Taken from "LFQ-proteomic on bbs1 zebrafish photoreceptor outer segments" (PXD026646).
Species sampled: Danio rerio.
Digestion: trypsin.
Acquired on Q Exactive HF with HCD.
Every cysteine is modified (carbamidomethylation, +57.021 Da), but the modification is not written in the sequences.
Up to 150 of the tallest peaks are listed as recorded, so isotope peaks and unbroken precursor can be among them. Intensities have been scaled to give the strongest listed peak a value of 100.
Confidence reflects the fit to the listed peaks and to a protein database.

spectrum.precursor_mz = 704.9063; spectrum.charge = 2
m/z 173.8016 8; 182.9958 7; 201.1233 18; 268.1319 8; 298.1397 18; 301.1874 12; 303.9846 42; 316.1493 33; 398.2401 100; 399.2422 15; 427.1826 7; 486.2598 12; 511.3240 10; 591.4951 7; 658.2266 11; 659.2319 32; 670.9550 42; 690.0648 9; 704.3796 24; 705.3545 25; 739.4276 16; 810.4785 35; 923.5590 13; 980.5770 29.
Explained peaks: 301.19 y3 +PGK, 398.24 y4 +P, 511.32 y5 +L, 739.43 y7 +VE, 810.48 y8 +A, 923.56 y9 +L, 980.58 y10 +G, 201.12 b2 +LS, 316.15 b3 +D, 486.26 b5 +LG, 298.14 b3-18, 399.24 y4+i
Putative peptide: LSDLGLAVELPPGK [99%]
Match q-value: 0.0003
Species: Danio rerio
Neutral mass: 1407.798 Da
Residues the ladder does not order: L1-S2, V8-E9, P12-K14